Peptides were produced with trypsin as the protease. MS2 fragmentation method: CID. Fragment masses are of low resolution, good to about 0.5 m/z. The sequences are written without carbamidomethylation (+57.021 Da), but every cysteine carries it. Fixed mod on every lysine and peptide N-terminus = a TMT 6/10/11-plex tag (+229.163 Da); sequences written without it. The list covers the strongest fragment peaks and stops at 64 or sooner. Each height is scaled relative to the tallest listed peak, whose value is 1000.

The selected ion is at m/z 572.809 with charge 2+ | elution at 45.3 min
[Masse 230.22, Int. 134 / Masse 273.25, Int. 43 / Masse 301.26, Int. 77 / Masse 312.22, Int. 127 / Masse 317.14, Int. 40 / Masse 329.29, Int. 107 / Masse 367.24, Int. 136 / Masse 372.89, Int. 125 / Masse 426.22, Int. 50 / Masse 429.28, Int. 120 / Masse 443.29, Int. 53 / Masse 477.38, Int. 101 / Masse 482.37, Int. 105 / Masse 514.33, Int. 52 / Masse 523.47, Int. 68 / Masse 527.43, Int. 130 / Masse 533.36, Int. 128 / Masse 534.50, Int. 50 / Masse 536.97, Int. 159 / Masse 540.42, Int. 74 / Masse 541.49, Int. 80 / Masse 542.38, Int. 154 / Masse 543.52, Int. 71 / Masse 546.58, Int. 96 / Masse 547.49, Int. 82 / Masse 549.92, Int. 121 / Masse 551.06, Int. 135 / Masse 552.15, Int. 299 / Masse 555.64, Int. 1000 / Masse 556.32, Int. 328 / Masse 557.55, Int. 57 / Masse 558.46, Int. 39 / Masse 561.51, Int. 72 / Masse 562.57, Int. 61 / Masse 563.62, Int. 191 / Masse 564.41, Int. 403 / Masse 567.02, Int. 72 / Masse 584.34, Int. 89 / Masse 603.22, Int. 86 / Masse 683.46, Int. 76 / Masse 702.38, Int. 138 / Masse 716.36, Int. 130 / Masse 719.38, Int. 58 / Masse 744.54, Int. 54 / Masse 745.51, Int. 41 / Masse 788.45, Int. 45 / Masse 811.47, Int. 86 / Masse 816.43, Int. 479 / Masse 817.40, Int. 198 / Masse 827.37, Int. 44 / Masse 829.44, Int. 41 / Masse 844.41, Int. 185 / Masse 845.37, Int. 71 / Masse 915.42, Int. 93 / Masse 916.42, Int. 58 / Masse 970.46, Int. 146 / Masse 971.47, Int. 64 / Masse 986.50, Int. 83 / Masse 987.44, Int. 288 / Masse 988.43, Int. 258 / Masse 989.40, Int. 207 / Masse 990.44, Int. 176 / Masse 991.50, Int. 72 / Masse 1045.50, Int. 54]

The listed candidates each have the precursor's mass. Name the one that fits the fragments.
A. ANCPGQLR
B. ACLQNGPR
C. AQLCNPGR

C, namely AQLCNPGR. Number of matched b and y ions: 3 for A, 7 for B and 11 for C.

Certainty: 0.99
Peak identities: 816.43 b5; 817.40 b5 isotope; 563.62 p-H2O^2+; 844.41 y7; 542.38 b3; 970.46 b7; 702.38 b4; 716.36 y6; 312.22 y3-NH3; 429.28 b2; 329.29 y3; 603.22 y5; 301.26 b1; 845.37 y7 isotope; 543.52 b3 isotope; 971.47 b7 isotope; 443.29 y4; 514.33 a3; 426.22 y4-NH3; 788.45 a5; 827.37 y7-NH3; 273.25 a1